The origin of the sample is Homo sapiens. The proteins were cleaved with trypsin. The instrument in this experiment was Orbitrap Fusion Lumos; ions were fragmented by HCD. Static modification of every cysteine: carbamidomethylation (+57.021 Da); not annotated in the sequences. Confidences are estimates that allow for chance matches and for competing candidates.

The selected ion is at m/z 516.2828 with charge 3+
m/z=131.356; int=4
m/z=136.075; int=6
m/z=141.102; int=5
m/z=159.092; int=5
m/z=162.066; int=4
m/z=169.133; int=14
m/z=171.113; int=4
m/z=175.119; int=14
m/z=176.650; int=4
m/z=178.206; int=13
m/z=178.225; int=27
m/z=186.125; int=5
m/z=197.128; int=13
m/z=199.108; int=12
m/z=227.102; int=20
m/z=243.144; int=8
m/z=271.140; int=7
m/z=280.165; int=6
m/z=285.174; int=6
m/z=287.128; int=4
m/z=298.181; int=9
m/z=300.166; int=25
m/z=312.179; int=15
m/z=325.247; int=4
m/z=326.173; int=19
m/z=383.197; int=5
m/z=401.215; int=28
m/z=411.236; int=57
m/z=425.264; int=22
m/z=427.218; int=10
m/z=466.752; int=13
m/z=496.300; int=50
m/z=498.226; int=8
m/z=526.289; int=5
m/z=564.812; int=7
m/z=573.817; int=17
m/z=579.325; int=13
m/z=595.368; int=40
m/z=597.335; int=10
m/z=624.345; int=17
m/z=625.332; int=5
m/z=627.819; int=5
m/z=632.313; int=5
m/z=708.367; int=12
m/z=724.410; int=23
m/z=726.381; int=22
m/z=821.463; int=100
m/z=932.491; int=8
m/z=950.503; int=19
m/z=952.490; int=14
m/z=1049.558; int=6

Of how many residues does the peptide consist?
It contains 13 residues.

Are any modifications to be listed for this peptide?
Yes. On the peptide: a diglycine remnant of ubiquitin on K2.

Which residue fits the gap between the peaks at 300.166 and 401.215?
A residue mass of 101.048, that of threonine (T), matches the observed gap of 101.049.

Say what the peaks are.
169.13 -> PV-28 internal, 171.11 -> VA internal, 175.12 -> y1, 197.13 -> PV internal, 199.11 -> TP internal, 227.10 -> EP internal, 300.17 -> b2, 312.18 -> y2, 326.17 -> PVE internal, 401.22 -> b3, 411.24 -> y7^2, 425.26 -> y3, 427.22 -> TPVE internal, 466.75 -> y8-18^2, 496.30 -> y4, 564.81 -> y10-18^2, 573.82 -> y10^2, 579.33 -> b5-18, 595.37 -> y5, 597.34 -> b5, 624.35 -> y11^2, 708.37 -> b6-18, 724.41 -> y6, 726.38 -> b6, 821.46 -> y7, 932.49 -> y8-18, 950.50 -> y8

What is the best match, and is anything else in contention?
GK[GG]TPVEPEVAIHR - almost certain, 99%